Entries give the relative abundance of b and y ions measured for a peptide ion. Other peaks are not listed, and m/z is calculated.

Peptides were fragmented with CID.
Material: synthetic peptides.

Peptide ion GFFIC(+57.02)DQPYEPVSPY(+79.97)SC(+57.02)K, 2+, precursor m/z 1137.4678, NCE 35
352.166 1 b3
394.175 2 y3
465.250 3 b4
625.280 3 b5
637.205 2 y4
703.789 1 y11²⁺
734.258 33 y5
740.307 5 b6
767.818 1 y12²⁺
821.290 64 y6
825.331 1 y13²⁺
868.366 18 b7
905.347 5 y14²⁺
920.358 3 y7
961.889 6 y15²⁺
965.419 4 b8
1017.411 100 y8
1035.423 7 y16²⁺
1128.482 20 b9
1146.454 2 y9
1257.525 55 b10
1309.517 5 y10
1354.577 1 b11
1406.570 76 y11
1453.646 45 b12
1540.678 17 b13
1649.655 8 y13
1809.686 5 y14
1880.760 2 b15
1967.792 1 b16

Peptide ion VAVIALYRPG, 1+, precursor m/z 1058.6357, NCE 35
383.265 3 b4
454.302 16 b5
492.257 1 y4
567.386 16 b6
605.341 4 y5
676.378 4 y6
730.450 7 b7
789.462 3 y7
886.551 100 b8
888.530 4 y8
983.604 16 b9

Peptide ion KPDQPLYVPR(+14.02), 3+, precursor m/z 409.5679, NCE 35
193.132 1 y3²⁺
235.124 1 b4²⁺
274.663 12 y4²⁺
283.650 31 b5²⁺
286.187 18 y2
340.192 89 b6²⁺
379.732 4 y6²⁺
385.256 20 y3
421.724 13 b7²⁺
469.241 13 b4
471.258 14 b8²⁺
548.319 100 y4
549.801 2 y9²⁺
566.293 3 b5
679.377 8 b6
842.441 2 b7

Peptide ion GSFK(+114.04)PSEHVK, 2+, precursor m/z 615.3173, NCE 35
246.181 2 y2
292.129 1 b3
383.240 5 y3
469.756 24 y7²⁺
512.283 2 y4
534.267 39 b4
542.265 3 b9²⁺
543.291 23 y8²⁺
586.807 9 y9²⁺
599.315 2 y5
696.367 100 y6
718.352 1 b6
847.394 2 b7
938.505 4 y7
984.453 3 b8
1083.522 7 b9

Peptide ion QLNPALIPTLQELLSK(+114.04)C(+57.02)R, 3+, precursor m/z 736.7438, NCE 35
242.150 14 b2
332.663 1 y4²⁺
335.150 31 y2
356.193 11 b3
389.205 4 y5²⁺
445.747 4 y6²⁺
510.269 4 y7²⁺
524.283 2 b5
574.298 5 y8²⁺
577.287 33 y3
630.840 9 y9²⁺
637.367 9 b6
664.320 83 y4
681.364 4 y10²⁺
729.890 7 y11²⁺
750.451 11 b7
777.404 41 y5
786.432 95 y12²⁺
842.974 35 y13²⁺
878.493 15 y14²⁺
890.488 16 y6
927.019 100 y15²⁺
937.541 3 b16²⁺
984.041 58 y16²⁺
1017.556 1 b17²⁺
1019.530 12 y7
1040.583 4 y17²⁺
1147.589 8 y8
1189.694 2 b11
1260.673 1 y9
1318.737 1 b12
1458.773 12 y11

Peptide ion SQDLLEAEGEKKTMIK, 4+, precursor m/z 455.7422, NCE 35
216.098 10 b2
250.163 1 y6³⁺
312.185 2 y8³⁺
331.125 6 b3
355.199 2 y9³⁺
374.741 10 y6²⁺
391.237 1 y3
421.892 4 y11³⁺
444.209 16 b4
459.587 1 y12³⁺
467.773 8 y8²⁺
492.285 1 y4
497.281 9 y13³⁺
532.294 14 y9²⁺
535.624 100 y14³⁺
557.293 10 b5
558.619 7 b15³⁺
567.813 54 y10²⁺
578.310 5 y15³⁺
632.334 61 y11²⁺
686.336 5 b6
688.876 32 y12²⁺

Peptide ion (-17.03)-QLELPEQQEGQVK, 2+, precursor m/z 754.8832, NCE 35
225.123 2 b2
246.181 2 y2
354.166 14 b3
431.261 4 y4
467.250 18 b4
521.762 79 y9²⁺
560.304 6 y5
578.304 39 y10²⁺
642.825 3 y11²⁺
688.362 8 y6
693.345 2 b6
816.421 7 y7
821.404 1 b7
945.464 3 y8
949.463 3 b8
1042.516 100 y9
1078.505 3 b9
1263.585 2 b11
1362.654 8 b12